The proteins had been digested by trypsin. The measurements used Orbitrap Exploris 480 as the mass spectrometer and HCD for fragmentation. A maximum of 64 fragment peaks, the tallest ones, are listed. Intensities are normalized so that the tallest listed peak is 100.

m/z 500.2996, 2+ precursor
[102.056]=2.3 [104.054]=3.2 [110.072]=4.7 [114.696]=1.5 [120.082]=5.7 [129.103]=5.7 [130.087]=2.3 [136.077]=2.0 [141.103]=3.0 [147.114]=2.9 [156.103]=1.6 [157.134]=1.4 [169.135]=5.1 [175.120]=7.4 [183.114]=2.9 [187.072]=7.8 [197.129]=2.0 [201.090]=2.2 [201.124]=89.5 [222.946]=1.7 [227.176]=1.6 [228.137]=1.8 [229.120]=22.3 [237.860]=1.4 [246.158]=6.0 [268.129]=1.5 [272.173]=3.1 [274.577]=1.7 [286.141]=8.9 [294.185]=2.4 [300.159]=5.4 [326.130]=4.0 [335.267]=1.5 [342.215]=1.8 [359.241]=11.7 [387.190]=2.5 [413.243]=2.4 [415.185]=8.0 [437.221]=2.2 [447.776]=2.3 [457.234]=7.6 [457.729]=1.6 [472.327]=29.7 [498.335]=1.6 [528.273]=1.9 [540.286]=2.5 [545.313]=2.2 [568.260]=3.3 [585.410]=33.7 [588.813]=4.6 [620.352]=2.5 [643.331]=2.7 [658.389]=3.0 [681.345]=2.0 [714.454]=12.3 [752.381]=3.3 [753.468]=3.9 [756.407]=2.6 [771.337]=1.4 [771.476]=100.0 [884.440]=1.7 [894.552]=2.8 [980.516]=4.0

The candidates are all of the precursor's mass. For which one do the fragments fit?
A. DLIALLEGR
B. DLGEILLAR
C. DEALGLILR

The peptide is DLGEILLAR (B). b and y ions matched: 6 for A, 11 for B and 1 for C.

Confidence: very strong
Annotation: immonium E 102.056, y1 175.120, int GE 187.072, a2 201.124, int IL 227.176, b2 229.120, y2 246.158, b3-H2O 268.129, b3 286.141, int LGE 300.159, y3-NH3 342.215, y3 359.241, a4 387.190, int LGEI 413.243, b4 415.185, y4 472.327, b5 528.273, y5 585.410, y6 714.454, y7-H2O 753.468, y7 771.476
Another precursor seems to contribute: MGHIELAAPVSHIWYFK, 4+, precursor 500.51. Ions: y1 147.114, y2 294.185, b3 326.130, b5 568.260, y4 643.331, b6 681.345, b7 752.381, y5 756.407